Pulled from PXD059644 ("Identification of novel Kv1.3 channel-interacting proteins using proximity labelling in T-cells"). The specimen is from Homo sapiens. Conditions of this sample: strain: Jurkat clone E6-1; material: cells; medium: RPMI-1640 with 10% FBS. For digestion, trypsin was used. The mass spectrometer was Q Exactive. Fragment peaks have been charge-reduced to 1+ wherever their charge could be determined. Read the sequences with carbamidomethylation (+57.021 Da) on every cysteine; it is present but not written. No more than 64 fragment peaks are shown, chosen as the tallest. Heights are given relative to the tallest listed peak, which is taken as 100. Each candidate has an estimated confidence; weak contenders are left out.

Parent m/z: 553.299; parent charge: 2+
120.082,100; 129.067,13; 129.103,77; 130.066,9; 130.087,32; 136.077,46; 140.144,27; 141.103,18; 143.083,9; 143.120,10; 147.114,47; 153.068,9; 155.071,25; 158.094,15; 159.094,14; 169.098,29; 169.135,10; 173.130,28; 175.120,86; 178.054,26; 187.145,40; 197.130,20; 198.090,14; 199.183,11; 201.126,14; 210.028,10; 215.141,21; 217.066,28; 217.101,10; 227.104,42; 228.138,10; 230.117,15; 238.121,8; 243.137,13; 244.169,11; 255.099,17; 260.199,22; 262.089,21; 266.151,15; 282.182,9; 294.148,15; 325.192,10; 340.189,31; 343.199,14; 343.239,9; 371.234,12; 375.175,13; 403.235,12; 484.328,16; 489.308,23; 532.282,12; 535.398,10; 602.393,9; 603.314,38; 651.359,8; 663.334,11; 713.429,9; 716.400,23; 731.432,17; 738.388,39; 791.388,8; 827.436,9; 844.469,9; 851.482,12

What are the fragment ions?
[(147.114, "y1+"), (260.199, "y2+"), (489.308, "y4+"), (602.393, "y5+"), (731.432, "y6+"), (262.089, "b2+"), (375.175, "b3+"), (129.103, "y1-H2O+"), (130.087, "y1-NH3+"), (371.234, "y3-NH3+"), (713.429, "y6-H2O+"), (198.090, "b2-CH4SO+")]

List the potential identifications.
M[Oxidation]NIELTQLK
Estimated confidence: 0.99
Not ruled out: n/a

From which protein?
Intermembrane lipid transfer protein VPS13C (VPS13C, Q709C8), residues 1807 to 1815.

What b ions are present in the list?
b2 and b3.

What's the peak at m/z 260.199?
m/z 260.199 = y2+; the last 2 residues (LK), charge 1+.